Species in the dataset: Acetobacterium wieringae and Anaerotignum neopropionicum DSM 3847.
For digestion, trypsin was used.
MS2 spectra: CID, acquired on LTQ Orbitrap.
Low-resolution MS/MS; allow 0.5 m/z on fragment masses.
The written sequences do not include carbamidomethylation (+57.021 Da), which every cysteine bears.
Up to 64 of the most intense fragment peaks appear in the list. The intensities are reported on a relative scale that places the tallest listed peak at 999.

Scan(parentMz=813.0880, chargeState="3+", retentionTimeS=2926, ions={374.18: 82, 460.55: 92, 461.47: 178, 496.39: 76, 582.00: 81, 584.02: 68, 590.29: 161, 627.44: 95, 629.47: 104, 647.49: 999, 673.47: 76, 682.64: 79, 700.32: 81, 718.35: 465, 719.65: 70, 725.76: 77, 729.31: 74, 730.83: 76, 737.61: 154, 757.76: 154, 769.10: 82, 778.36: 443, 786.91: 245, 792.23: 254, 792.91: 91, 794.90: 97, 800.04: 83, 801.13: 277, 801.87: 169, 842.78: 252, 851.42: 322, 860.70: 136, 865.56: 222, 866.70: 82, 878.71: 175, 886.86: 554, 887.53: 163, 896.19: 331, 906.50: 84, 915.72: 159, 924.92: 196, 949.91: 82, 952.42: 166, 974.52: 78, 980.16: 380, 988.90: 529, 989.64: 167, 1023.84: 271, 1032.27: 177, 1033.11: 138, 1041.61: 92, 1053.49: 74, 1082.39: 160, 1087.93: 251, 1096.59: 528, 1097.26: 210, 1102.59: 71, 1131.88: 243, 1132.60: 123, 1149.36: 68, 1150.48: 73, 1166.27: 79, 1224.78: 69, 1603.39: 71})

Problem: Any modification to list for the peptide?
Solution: No modification to report.

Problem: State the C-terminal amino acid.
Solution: R, arginine.

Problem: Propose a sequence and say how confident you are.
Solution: GKLQGTQTLVNLMTSFAGESQAR (very high, 99%)

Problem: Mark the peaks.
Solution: 374.18 y3; 461.47 y4; 590.29 y5; 647.49 y6; 718.35 y7; 865.56 y8; 952.42 y9; 1053.49 y10; 627.44 b12(2+); 786.91 b15(2+); 860.70 b16(2+); 896.19 b17(2+); 924.92 b18(2+); 988.90 b19(2+); 1096.59 b21(2+); 629.47 y6-H2O; 584.02 y11-H2O(2+); 778.36 b15-H2O(2+); 915.72 b18-H2O(2+); 980.16 b19-H2O(2+); 1023.84 b20-H2O(2+); 1087.93 b21-H2O(2+); 866.70 y8 iso1